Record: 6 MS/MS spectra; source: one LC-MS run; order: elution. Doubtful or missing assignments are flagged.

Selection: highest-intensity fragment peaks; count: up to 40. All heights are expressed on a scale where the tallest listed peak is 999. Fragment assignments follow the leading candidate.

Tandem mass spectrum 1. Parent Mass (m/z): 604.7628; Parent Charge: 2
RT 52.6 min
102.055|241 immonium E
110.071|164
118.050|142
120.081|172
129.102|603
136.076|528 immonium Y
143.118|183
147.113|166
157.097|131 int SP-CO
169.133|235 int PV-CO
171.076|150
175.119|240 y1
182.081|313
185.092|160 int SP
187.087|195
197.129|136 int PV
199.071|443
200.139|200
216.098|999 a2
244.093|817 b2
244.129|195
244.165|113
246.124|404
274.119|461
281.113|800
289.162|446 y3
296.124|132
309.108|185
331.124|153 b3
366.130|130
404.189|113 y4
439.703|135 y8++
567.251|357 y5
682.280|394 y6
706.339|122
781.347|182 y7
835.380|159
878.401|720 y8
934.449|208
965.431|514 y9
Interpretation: [+57.0215]-GESPVDYDGGR, 60% or GE[+57.0215]SPVDYDGGR, 10% or none of these, 30%

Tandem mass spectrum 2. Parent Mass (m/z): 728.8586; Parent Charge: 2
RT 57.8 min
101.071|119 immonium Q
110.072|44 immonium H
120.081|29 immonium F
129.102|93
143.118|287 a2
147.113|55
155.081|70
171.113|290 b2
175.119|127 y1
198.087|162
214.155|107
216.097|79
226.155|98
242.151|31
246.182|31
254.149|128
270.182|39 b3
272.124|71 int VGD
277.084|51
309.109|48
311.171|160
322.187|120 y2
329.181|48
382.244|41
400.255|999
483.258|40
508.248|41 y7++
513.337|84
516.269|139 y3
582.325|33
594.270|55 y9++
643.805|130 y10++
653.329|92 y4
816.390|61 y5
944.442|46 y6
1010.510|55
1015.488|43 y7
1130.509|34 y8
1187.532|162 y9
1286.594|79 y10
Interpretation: AVVGDAQYHH[+57.0215]FR, 85% or none of these, 15%
Modified residues: carbamidomethylation on H10
Chemical formula: C65H93N21O18
Bonds covered: 10 of 11
Protein: Galectin-7 (LGALS7, P47929)
Species: Homo sapiens

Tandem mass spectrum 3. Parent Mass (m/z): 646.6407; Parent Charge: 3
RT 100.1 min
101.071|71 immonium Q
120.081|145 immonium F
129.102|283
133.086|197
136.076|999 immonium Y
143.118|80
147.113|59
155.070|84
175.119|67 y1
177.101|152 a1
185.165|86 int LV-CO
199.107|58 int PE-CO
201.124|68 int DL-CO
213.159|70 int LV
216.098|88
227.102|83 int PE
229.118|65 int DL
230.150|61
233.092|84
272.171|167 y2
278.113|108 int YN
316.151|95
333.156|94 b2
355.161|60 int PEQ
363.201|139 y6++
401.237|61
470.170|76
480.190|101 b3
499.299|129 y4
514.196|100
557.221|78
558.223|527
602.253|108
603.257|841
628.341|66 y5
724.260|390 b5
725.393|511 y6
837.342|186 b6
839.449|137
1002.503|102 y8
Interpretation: [+57.0215]-FQM[+15.9949]EDLVYNPEQVPR, 75% or none of these, 25%

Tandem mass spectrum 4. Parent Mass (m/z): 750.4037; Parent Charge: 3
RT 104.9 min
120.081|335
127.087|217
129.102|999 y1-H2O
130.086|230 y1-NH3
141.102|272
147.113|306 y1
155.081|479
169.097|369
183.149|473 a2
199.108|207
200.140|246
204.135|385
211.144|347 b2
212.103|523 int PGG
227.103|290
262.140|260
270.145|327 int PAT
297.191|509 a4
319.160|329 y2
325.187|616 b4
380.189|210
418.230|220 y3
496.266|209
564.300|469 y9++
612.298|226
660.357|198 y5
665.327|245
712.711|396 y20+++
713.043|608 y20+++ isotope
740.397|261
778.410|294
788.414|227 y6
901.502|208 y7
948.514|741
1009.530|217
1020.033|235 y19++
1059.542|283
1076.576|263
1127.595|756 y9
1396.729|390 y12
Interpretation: IPGGLSEAKPATPEIQEIVD[+57.0215]K, 35% or none of these, 65%

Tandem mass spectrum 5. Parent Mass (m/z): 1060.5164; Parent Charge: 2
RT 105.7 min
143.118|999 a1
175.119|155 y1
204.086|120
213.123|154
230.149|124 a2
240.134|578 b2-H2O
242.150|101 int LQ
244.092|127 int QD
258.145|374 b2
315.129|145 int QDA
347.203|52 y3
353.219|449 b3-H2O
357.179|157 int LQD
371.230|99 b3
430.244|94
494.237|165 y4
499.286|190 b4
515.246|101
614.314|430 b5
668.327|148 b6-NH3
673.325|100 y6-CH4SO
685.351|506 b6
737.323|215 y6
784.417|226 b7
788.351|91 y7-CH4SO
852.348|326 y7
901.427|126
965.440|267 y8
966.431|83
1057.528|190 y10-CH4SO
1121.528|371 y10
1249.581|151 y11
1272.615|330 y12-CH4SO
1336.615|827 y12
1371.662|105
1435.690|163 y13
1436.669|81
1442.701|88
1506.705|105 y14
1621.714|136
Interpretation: [+57.0215]-LSLQDAVSQGVIDQDM[+15.9949]ATR, 75% or none of these, 25%

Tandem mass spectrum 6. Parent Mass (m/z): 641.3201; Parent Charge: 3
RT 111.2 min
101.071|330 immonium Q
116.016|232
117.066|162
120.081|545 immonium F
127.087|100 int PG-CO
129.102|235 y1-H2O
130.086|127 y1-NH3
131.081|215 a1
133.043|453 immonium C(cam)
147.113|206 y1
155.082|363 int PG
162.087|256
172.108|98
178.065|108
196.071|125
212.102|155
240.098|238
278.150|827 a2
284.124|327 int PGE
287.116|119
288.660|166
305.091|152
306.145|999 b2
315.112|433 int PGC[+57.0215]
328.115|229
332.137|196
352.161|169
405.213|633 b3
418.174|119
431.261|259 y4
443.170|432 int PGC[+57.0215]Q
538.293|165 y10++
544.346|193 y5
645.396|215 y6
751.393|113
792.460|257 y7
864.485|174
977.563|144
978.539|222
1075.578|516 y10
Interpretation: [+57.0215]-TFVPGC[+57.0215]QPGEFTLGNIK, 70% or none of these, 30%

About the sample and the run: Sample from Homo sapiens. The sample: material: skin stratum corneum (tape strip); clinical group: actinic keratosis lesion. The protease used was trypsin. The instrument was Q Exactive, and the fragmentation method was HCD.